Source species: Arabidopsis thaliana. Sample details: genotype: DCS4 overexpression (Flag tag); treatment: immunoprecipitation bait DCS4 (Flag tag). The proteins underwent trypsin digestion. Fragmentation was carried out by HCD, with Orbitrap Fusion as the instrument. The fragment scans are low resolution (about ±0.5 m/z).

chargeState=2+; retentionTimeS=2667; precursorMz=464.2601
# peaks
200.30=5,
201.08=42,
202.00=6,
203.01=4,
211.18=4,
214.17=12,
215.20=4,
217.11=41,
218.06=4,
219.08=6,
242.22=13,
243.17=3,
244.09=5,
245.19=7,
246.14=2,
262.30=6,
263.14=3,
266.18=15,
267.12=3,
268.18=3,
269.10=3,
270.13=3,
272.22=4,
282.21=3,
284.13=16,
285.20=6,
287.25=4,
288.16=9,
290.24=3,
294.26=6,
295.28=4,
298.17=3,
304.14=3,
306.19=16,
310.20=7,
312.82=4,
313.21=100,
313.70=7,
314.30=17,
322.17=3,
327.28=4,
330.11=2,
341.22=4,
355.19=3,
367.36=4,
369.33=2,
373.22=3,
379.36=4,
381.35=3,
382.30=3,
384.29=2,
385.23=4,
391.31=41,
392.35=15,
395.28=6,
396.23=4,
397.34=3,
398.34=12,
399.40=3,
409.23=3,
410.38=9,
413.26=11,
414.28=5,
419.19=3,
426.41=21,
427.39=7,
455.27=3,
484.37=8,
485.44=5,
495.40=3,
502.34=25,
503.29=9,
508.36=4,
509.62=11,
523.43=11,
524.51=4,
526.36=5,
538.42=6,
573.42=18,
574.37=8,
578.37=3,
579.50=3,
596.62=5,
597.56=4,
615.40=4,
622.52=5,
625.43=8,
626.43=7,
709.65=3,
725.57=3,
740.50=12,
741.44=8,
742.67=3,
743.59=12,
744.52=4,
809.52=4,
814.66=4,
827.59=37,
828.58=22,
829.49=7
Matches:
#1 IAQIPVSEA | 99%
PTMs: none
Molecular formula: C41H70N10O14
Share of listed intensity explained: 28%
Cleavages seen: 5 of 8
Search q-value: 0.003
Source protein: ATP synthase subunit alpha, chloroplastic (atpA, P56757)
Residues: 95-103
Specificity: one end was not made by the enzyme
Order taken from the database: I1-A2, S7-A9
Peak identities:
  288.16 y3-H2O
  306.19 y3
  313.21 b3
  398.34 a4
  426.41 b4
  427.39 b4 isotope
  484.37 y5-H2O
  502.34 y5
  503.29 y5 isotope
  523.43 b5
  524.51 b5 isotope
  615.40 y6
  622.52 b6
  743.59 y7
  744.52 y7 isotope